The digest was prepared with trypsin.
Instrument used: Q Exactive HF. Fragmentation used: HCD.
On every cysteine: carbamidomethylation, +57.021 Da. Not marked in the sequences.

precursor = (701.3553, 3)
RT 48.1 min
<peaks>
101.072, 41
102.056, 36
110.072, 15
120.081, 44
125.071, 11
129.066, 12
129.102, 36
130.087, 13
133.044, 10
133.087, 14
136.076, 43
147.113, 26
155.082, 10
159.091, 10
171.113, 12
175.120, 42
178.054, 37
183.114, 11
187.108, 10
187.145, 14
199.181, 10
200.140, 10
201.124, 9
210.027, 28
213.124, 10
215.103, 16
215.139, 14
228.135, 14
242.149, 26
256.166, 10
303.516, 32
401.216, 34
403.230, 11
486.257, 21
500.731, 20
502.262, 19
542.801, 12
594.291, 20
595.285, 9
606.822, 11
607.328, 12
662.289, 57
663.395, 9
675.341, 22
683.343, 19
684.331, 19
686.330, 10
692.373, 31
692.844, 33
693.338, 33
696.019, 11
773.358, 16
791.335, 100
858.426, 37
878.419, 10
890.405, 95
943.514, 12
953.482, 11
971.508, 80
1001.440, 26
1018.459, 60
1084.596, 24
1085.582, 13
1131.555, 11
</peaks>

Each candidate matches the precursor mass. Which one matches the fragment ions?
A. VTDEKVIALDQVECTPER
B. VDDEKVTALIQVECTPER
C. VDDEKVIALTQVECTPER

Candidate B. For the b and y ions, the match counts are 11 for A, 16 for B and 12 for C.

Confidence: 99%
Fragment annotation: {"y1": 175.120, "y3": 401.216, "y4": 502.262, "y5": 662.289, "y6": 791.335, "y7": 890.405, "y8": 1018.459, "y9": 1131.555, "b2": 215.103, "b6": 686.330, "b8": 858.426, "b9": 971.508, "b9^2+": 486.257, "b10": 1084.596, "b10^2+": 542.801, "b11^2+": 606.822, "y8-NH3": 1001.440, "y8-H2O^2+": 500.731, "b9-H2O": 953.482, "a2": 187.108, "a9": 943.514, "internal VT-H2O": 183.114, "internal QV-CO": 200.140, "internal VT": 201.124, "internal QV": 228.135, "internal IQ": 242.149, "Imm-Q": 101.072, "Imm-E": 102.056, "Imm-C(cam)": 133.044, "b11^2+ isotope": 607.328}